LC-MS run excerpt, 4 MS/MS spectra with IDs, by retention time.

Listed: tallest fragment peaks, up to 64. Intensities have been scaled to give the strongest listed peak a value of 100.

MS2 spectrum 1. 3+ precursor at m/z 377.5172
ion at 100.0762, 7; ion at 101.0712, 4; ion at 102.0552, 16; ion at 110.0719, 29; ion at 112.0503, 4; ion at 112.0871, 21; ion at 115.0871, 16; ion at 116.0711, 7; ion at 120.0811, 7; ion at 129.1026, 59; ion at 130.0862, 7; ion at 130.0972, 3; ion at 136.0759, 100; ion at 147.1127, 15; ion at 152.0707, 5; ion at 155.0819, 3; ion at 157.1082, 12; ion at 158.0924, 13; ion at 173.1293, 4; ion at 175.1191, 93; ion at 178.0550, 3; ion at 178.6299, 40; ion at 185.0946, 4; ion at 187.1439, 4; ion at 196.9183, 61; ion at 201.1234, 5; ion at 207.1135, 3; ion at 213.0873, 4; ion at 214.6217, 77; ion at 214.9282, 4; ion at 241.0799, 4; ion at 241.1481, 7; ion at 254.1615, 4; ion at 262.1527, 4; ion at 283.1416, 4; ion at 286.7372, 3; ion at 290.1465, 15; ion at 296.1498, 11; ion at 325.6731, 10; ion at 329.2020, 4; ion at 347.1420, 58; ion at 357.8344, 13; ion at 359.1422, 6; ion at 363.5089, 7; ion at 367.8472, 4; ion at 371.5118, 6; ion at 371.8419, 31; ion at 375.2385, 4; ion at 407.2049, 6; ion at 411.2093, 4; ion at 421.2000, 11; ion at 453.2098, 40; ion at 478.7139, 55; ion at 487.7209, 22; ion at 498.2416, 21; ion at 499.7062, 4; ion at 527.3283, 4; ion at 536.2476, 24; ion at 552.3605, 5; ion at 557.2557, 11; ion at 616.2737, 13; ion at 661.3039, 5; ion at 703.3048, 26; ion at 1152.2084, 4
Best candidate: RRDSYYDR (confidence 99%)
Precursor error: +2.9 ppm
Explained intensity: 52%
Order not shown by the fragments: none
Labelled peaks:
175.1191	y1 +R
290.1465	y2 +D
453.2098	y3 +Y
616.2737	y4 +Y
703.3048	y5 +S
487.7209	y7++ +RD
157.1082	b2++ +RR
214.6217	b3++ +D
421.2000	b6++ +SYY
478.7139	b7++ +D
158.0924	y1-NH3
411.2093	b3-NH3
498.2416	b4-NH3
661.3039	b5-NH3
371.5118	precursor-H2O+++
371.8419	precursor-NH3+++
112.0871	immonium R-NH3
136.0759	immonium Y

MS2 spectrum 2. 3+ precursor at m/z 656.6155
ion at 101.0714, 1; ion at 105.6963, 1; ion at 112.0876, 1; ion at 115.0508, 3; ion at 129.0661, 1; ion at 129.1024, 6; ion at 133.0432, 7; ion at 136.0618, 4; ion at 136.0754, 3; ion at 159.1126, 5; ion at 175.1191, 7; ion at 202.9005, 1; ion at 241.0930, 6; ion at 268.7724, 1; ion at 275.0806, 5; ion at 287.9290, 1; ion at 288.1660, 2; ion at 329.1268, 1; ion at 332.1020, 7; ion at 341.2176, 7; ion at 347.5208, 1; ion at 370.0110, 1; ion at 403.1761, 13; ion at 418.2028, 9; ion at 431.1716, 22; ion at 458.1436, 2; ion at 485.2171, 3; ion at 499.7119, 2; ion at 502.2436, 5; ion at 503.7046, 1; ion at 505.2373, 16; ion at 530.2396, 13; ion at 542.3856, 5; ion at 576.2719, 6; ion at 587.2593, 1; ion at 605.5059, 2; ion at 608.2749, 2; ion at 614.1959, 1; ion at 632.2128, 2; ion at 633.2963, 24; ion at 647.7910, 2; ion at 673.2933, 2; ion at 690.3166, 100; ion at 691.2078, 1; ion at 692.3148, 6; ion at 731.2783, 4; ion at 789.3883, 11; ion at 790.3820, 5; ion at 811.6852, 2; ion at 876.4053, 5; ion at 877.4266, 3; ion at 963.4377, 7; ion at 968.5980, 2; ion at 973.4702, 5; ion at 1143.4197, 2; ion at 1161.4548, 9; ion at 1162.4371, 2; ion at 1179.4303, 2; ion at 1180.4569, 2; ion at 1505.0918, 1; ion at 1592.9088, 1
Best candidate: GGC(+57.02)GVVGGGGSC(+57.02)SSVGGASGGER (confidence 99%)
Precursor error: +1.3 ppm
Explained intensity: 73%
Order not shown by the fragments: G8-C12, G20-E22
Labelled peaks:
175.1191	y1 +R
418.2028	y4 +GGE
505.2373	y5 +S
576.2719	y6 +A
633.2963	y7 +G
690.3166	y8 +G
789.3883	y9 +V
876.4053	y10 +S
963.4377	y11 +S
115.0508	b2 +GG
275.0806	b3 +C(+57.02)
332.1020	b4 +G
431.1716	b5 +V
530.2396	b6 +V
587.2593	b7 +G
673.2933	y8-NH3
1161.4548	b14-H2O
403.1761	a5
502.2436	a6
101.0714	internal GA-CO
129.0661	internal GA
112.0876	immonium R-NH3
133.0432	immonium C(cam)

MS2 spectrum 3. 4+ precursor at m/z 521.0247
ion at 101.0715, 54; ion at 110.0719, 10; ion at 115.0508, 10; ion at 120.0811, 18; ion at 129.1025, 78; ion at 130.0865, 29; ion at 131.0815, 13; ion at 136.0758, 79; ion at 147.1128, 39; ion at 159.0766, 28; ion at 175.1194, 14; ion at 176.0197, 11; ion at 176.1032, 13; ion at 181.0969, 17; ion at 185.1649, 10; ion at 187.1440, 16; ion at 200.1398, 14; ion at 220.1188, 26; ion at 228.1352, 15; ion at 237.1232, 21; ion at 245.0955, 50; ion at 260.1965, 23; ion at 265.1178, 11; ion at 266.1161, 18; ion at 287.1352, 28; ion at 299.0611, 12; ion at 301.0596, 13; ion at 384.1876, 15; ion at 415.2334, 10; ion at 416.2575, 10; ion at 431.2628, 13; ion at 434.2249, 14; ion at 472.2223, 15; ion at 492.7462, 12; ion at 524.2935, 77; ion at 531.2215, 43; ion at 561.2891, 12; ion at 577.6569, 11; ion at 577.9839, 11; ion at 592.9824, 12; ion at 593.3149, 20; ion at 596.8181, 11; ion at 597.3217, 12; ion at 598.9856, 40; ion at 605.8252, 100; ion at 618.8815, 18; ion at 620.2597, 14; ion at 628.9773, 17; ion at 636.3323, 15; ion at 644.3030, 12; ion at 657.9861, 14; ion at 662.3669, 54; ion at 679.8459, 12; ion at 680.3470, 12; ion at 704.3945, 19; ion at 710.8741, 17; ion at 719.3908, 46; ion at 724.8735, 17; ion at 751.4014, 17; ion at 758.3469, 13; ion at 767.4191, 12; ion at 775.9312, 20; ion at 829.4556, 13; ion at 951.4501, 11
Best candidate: TGQPM(+15.99)INLYTDRETGKLK (confidence 99%)
Precursor error: +3.6 ppm
Explained intensity: 67%
Order not shown by the fragments: T1-G2, T10-D11, R12-K16
Labelled peaks:
147.1128	y1 +K
260.1965	y2 +L
416.2575	y7++
524.2935	y9++ +TD
605.8252	y10++ +Y
662.3669	y11++ +L
719.3908	y12++ +N
775.9312	y13++ +I
598.9856	y15+++ +PM(+15.99)
159.0766	b2 +TG
287.1352	b3 +Q
384.1876	b4 +P
531.2215	b5 +M(+15.99)
644.3030	b6 +I
758.3469	b7 +N
129.1025	y1-H2O
130.0865	y1-NH3
596.8181	y10-H2O++
710.8741	y12-NH3++
767.4191	y13-NH3++
131.0815	a2
200.1398	internal IN-CO
228.1352	internal IN
237.1232	internal YT-CO
245.0955	internal PM(+15.99)
265.1178	internal YT
472.2223	internal PM(+15.99)IN
101.0715	immonium Q
136.0758	immonium Y
597.3217	y10-H2O++ isotope

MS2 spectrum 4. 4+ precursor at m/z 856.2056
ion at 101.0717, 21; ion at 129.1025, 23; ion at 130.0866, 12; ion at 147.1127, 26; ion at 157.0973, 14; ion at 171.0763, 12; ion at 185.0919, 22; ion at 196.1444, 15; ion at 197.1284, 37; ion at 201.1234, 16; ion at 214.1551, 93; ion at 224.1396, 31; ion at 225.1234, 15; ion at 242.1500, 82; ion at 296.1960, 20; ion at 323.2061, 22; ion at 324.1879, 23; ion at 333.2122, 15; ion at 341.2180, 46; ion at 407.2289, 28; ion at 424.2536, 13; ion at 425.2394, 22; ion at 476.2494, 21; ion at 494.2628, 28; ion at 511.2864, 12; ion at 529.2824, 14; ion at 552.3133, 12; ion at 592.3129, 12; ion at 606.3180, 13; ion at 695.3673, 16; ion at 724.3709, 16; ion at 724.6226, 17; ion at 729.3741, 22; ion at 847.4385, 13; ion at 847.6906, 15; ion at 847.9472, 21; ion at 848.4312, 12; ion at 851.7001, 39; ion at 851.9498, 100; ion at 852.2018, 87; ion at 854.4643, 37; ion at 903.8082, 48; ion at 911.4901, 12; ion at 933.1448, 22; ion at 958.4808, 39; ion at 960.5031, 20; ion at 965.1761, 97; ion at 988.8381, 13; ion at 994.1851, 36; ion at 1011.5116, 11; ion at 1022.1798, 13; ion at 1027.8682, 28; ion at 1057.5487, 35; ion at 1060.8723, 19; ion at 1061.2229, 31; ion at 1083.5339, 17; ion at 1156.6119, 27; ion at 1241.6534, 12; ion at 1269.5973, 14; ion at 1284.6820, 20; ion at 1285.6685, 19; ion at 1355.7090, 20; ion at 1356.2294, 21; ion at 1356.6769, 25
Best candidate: QLVTSPSPMSSSDGKVLPLNVQVVTQHMQSVK (confidence 90%)
Precursor error: +5.5 ppm
Explained intensity: 70%
Order not shown by the fragments: Q1-L2, P6-S7, P8-L17, P18-V21, T25-Q26, M28-Q29, S30-V31
Labelled peaks:
147.1127	y1 +K
333.2122	y3 +SV
592.3129	y5 +MQ
729.3741	y6 +H
958.4808	y8 +TQ
1057.5487	y9 +V
529.2824	y9++
1156.6119	y10 +V
1284.6820	y11 +Q
854.4643	y15++
903.8082	y25+++
965.1761	y27+++ +PS
994.1851	y28+++ +S
1027.8682	y29+++ +T
1060.8723	y30+++ +V
242.1500	b2 +QL
341.2180	b3 +V
129.1025	y1-H2O
130.0866	y1-NH3
224.1396	b2-H2O
225.1234	b2-NH3
323.2061	b3-H2O
324.1879	b3-NH3
424.2536	b4-H2O
425.2394	b4-NH3
511.2864	b5-H2O
695.3673	b7-H2O
1011.5116	b20-NH3++
101.0717	a1
214.1551	a2
851.7001	precursor-H2O++++
851.9498	precursor-NH3++++
157.0973	internal SP-CO
185.0919	internal SP
201.1234	internal VT
552.3133	internal PLNVQ
852.2018	precursor-NH3++++ isotope

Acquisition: The sample was prepared from Homo sapiens. Sample conditions: strain: HEK293T; medium: DMEM with 10% fetal calf serum and 2 mM glutamine; method: Q Exactive, HCD, label-free. Protease: trypsin. Spectra were acquired by HCD fragmentation.